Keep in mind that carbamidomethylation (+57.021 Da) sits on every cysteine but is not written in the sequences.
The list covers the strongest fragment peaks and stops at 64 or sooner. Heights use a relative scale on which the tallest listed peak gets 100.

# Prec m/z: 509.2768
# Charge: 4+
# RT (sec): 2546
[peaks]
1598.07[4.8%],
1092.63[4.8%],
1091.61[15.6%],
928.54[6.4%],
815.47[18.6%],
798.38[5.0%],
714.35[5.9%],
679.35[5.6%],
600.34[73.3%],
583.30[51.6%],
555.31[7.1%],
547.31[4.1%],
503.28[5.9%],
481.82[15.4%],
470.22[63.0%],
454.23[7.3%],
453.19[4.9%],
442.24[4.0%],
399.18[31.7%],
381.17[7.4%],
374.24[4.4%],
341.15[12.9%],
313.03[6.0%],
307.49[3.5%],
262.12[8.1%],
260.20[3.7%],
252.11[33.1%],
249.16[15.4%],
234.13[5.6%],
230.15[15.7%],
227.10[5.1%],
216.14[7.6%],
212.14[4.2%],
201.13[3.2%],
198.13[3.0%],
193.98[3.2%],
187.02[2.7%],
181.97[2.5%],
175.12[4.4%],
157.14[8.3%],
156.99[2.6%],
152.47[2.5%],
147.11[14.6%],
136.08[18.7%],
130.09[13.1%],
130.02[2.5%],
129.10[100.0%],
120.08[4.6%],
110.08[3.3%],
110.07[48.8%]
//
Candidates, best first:
* HNFAIMTKYISKPENLK	99%
Molecular formula: C93H148N24O25S
Theoretical neutral mass: 2033.0768 Da
Precursor error: +0.6 ppm
Taxon: Homo sapiens
Order taken from the database: H1-N2, T7-K8, S11-K12
Ion assignments:
- 147.11: y1 +K
- 260.20: y2 +L
- 374.24: y3 +N
- 503.28: y4 +E
- 600.34: y5 +P
- 815.47: y7 +SK
- 928.54: y8 +I
- 1091.61: y9 +Y
- 252.11: b2 +HN
- 399.18: b3 +F
- 470.22: b4 +A
- 583.30: b5 +I
- 714.35: b6 +M
- 129.10: y1-H2O
- 130.09: y1-NH3
- 381.17: b3-H2O
- 453.19: b4-NH3
- 227.10: b4-NH3++
- 798.38: b7-NH3
- 555.31: a5
- 198.13: internal SK-H2O
- 201.13: internal IS
- 212.14: internal TK-H2O
- 216.14: internal SK
- 230.15: internal TK
- 234.13: internal NF-CO
- 262.12: internal NF
- 341.15: internal PEN
- 442.24: internal SKPE
- 454.23: internal PENL
- 110.07: imm H
- 120.08: imm F
- 136.08: imm Y

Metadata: The sample was obtained from Homo sapiens. The enzyme used for digestion was trypsin. The data were collected using HCD fragmentation.